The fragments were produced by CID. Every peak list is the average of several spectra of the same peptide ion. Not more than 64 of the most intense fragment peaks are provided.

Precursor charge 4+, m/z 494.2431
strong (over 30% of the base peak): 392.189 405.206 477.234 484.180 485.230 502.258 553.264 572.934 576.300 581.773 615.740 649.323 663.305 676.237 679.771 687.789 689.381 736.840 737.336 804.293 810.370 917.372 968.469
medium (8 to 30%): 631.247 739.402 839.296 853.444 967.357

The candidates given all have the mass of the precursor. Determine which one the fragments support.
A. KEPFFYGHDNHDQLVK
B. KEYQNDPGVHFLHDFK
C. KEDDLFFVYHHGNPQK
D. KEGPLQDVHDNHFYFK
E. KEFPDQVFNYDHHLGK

Best fit: A

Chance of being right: 99%
Assigned peaks: 392.189 int(PFF), 485.230 b4-NH3, 502.258 b4, 553.264 y9^2+, 572.934 y14^3+, 581.773 y10^2+, 649.323 b5, 663.305 y11^2+, 736.840 y12^2+, 737.336 y12^2+ M+1, 739.402 y6, 810.370 y13^2+, 853.444 y7, 968.469 y8